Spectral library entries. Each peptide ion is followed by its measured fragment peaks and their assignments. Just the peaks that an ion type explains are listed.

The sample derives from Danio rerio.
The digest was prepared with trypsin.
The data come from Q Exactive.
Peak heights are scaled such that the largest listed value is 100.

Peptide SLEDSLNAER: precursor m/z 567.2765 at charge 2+
[
• 173.128 → 100 [a2]
• 201.123 → 83 [b2]
• 86.097 → 76 [imm(L/I)]
• 933.424 → 22 [y8]
• 804.385 → 21 [y7]
• 175.119 → 15 [y1]
• 183.113 → 14 [b2-H2O]
• 689.354 → 13 [y6]
• 84.045 → 13 [imm(E-H2O)]
• 489.240 → 9 [y4]
• 102.055 → 8 [imm(E)]
• 375.198 → 6 [y3]
]
Reliability: 0.99

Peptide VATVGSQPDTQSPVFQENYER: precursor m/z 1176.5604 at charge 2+
[
• 1709.778 → 100 [y14]
• 1181.556 → 42 [y9]
• 1497.697 → 24 [y12]
• 985.436 → 21 [y7]
• 254.150 → 21 [b3-H2O]
• 1981.891 → 13 [y17]
• 581.265 → 13 [y4]
• 272.160 → 12 [b3]
• 353.219 → 11 [b4-H2O]
• 175.119 → 11 [y1]
• 838.376 → 11 [y6]
• 1692.752 → 10 [y14-NH3]
• 625.329 → 9 [b7-H2O]
• 855.389 → 7 [y14++]
• 710.310 → 7 [y5]
• 467.224 → 7 [y3]
• 497.271 → 7 [b6-H2O]
• 910.410 → 7 [y15-H2O++]
• 1396.654 → 7 [y11]
• 171.112 → 7 [b2]
• 1612.719 → 5 [y13]
• 372.188 → 5 [int(VGSQ)]
• 1924.858 → 5 [y16]
• 329.180 → 4 [int(ATVG)]
• 1691.775 → 4 [y14-H2O]
]
Reliability: 0.99

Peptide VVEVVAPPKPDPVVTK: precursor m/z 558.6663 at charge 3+
[
• 171.149 → 100 [a2]
• 539.318 → 93 [y10++]
• 129.102 → 91 [y1-H2O]
• 147.113 → 58 [y1]
• 1077.628 → 54 [y10]
• 328.186 → 53 [b3]
• 199.144 → 53 [b2]
• 201.123 → 47 [int(VT)]
• 229.118 → 44 [int(VE)]
• 543.349 → 43 [y5]
• 535.287 → 41 [int(PPKPD)]
• 755.427 → 37 [y7]
• 130.086 → 33 [y1-NH3]
• 248.160 → 31 [y2]
• 980.580 → 26 [y9]
• 171.113 → 24 [int(VA)]
• 323.208 → 24 [int(PPK)]
• 215.139 → 23 [y4-NH3++]
• 143.117 → 20 [int(VA-CO)]
• 347.227 → 17 [y3]
• 310.175 → 16 [b3-H2O]
]
Reliability: 0.99

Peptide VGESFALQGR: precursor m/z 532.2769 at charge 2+
[
• 86.097 → 100 [imm(L/I)]
• 544.319 → 31 [y5]
• 778.418 → 30 [y7]
• 129.102 → 22 [a2]
• 157.097 → 21 [b2]
• 964.481 → 20 [y9]
• 102.055 → 19 [imm(E)]
• 691.387 → 19 [y6]
• 120.081 → 19 [imm(F)]
• 473.283 → 19 [y4]
• 175.119 → 18 [y1]
• 101.071 → 17 [imm(Q)]
• 84.045 → 15 [imm(E-H2O)]
• 360.197 → 13 [y3]
• 832.418 → 11 [b8]
• 187.071 → 10 [int(GE)]
• 232.140 → 8 [y2]
]
Reliability: 0.90